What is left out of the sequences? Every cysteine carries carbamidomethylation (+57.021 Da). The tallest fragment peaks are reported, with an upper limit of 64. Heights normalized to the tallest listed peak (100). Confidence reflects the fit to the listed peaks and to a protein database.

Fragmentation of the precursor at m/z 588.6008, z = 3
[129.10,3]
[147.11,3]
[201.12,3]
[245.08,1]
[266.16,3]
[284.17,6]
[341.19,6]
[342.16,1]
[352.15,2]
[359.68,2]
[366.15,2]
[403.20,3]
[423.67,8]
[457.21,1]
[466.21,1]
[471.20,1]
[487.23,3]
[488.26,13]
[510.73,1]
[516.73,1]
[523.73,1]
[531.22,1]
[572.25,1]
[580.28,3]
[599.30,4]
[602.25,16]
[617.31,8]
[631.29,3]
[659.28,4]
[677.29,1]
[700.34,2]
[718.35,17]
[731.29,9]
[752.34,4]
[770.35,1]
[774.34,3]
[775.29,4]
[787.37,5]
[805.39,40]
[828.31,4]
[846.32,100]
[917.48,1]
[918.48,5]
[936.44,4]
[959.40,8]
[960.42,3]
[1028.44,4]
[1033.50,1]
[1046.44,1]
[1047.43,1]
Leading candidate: ASRGDDEDISTEFGHK
Chance of being right: 99%
Close rivals: -
Mods: none
Formula: C72H110N22O30
Monoisotopic mass: 1762.7758 Da
Precursor mass error: +2.7 ppm
Share of listed intensity explained: 88%
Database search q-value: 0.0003
From protein: Histidine-rich calcium-binding protein (Hrc, Q9WVE4)
Location: 465-480
Organism: Mus musculus
Precursor neutral mass: 1762.781 Da
Residues whose order the peaks leave open: A1-D5
Fragment ions: 846.32 b_8, 805.39 y_7, 718.35 y_6, 602.25 b_6, 488.26 y_4, 731.29 b_7, 617.31 y_5, 959.40 b_9, 423.67 b_8++, 341.19 y_3, 284.17 y_2, 918.48 y_8, 787.37 y_7-H2O, 599.30 y_5-H2O, 1028.44 b_10-H2O, 828.31 b_8-H2O, 960.42 b_9 13C, 266.16 y_2-H2O, 129.10 y_1-H2O, 487.23 b_5, 201.12 internal-IS, 403.20 y_7++, 147.11 y_1, 359.68 y_6++, 700.34 y_6-H2O, 366.15 b_7++, 342.16 internal-FGH, 1033.50 y_9, 523.73 b_10++, 245.08 internal-DE, 1046.44 b_10, 471.20 b_9-H2O++

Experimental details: Organism: Mus musculus. The protein sample was treated with trypsin for digestion. The data come from Q Exactive.